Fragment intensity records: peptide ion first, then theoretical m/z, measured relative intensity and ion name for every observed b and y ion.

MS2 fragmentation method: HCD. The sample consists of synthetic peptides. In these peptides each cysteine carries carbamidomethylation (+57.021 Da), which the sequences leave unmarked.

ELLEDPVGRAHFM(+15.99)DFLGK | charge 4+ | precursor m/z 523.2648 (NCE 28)
497.591[100] "y13+++"
535.933[59] "y14+++"
578.947[56] "y15+++"
745.882[45] "y13++"
616.642[44] "y16+++"
243.134[29] "b2"
803.396[23] "y14++"
647.822[14] "y11++"
697.340[10] "b6"
697.356[10] "y12++"
204.134[8] "y2"
867.917[8] "y15++"
873.417[6] "y7"
147.113[6] "y1"
464.287[5] "y4"
437.212[3] "y7++"
654.336[3] "y17+++"
726.349[3] "y6"
317.218[2] "y3"
432.217[2] "y11+++"
505.269[2] "b9++"
356.218[1] "b3"
505.742[1] "y8++"

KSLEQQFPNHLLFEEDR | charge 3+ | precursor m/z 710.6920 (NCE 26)
808.384[100] "y6"
605.304[79] "b10++"
921.468[61] "y7"
695.299[59] "y5"
1001.487[53] "y16++"
661.846[48] "b11++"
175.119[30] "y1"
635.315[28] "y10++"
290.146[23] "y2"
1269.622[23] "y10"
957.971[21] "y15++"
529.767[21] "y8++"
718.388[20] "b12++"
1072.542[20] "b9"
901.429[19] "y14++"
861.446[15] "b7"
836.908[13] "y13++"
708.849[13] "y11++"
714.378[10] "b6"
920.965[10] "b15++"
548.231[9] "y4"
1058.526[9] "y8"
419.188[8] "y3"
216.134[7] "b2"
978.479[7] "b16++"
329.218[5] "b3"
791.922[5] "b13++"
458.261[5] "b4"
856.444[5] "b14++"
1172.569[4] "y9"
1416.691[4] "y11"
1209.601[4] "b10"
479.753[3] "b8++"

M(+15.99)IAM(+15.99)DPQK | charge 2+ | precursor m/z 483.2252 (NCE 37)
372.224[100] "y3"
705.324[33] "y6"
147.113[26] "y1"
634.286[14] "y5"
261.127[8] "b2"
487.251[7] "y4"
275.171[5] "y2"
818.408[5] "y7"
332.164[4] "b3"

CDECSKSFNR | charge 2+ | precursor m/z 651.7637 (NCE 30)
523.262[100] "y4"
898.420[71] "y7"
514.235[70] "y8++"
276.065[67] "b2"
738.389[64] "y6"
405.107[54] "b3"
651.357[31] "y5"
449.714[27] "y7++"
175.119[26] "y1"
1027.463[23] "y8"
571.748[20] "y9++"

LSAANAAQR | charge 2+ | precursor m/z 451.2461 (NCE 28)
701.369[100] "y7"
788.401[88] "y8"
630.332[67] "y6"
559.295[58] "y5"
201.123[51] "b2"
445.252[32] "y4"
272.160[32] "b3"
374.215[30] "y3"
175.119[18] "y1"

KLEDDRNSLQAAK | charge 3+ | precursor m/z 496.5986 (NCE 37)
147.113[100] "y1"
680.347[79] "y12++"
218.150[69] "y2"
501.770[61] "y9++"
623.805[51] "y11++"
289.187[43] "y3"
536.275[39] "b9++"
600.304[29] "b10++"
444.257[21] "y8++"
479.733[20] "b8++"
559.283[18] "y10++"
486.256[11] "b4"
417.246[10] "y4"
635.823[9] "b11++"
757.384[9] "b6"
242.186[7] "b2"
731.405[5] "y7"
671.341[5] "b12++"
617.362[5] "y6"
530.330[4] "y5"
1117.560[4] "y10"
371.229[3] "b3"
436.217[2] "b7++"
1246.602[2] "y11"
1199.601[2] "b10"
887.506[1] "y8"
379.196[1] "b6++"
871.427[1] "b7"

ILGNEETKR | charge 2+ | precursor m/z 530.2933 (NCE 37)
833.411[100] "y7"
946.495[25] "y8"
473.751[19] "y8++"
417.209[17] "y7++"
175.119[14] "y1"
533.304[12] "y4"
227.175[11] "b2"
662.347[11] "y5"
776.390[9] "y6"
404.262[7] "y3"
388.698[4] "y6++"
284.197[2] "b3"
303.214[2] "y2"
331.677[1] "y5++"

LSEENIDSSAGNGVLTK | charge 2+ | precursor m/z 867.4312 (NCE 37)
361.245[100] "y3"
1048.527[99] "y11"
248.160[74] "y2"
688.399[62] "y7"
517.334[59] "y5"
147.113[58] "y1"
201.123[54] "b2"
933.500[53] "y10"
759.436[38] "y8"
846.468[35] "y9"
1161.611[34] "y12"
459.209[29] "b4"
1275.654[26] "y13"
631.377[24] "y6"
573.251[24] "b5"

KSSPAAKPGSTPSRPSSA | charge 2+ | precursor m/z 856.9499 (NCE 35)
1043.512[100] "y11"
670.388[36] "b7"
705.870[18] "y15++"
1171.607[13] "y12"
749.386[12] "y16++"
542.293[11] "b6"
792.902[10] "y17++"
701.358[8] "y7"
676.868[7] "b14++"
946.459[5] "y10"
1242.644[5] "y13"
586.307[4] "y12++"
471.256[4] "b5"
1410.734[4] "y15"
303.166[4] "b3"
802.405[3] "y8"
522.259[3] "y11++"
361.172[3] "y4"
1012.542[2] "b11"
1313.681[2] "y14"
889.437[2] "y9"
812.426[1] "b17++"
767.441[1] "b8"
621.826[1] "y13++"
604.305[1] "y6"
216.134[1] "b2"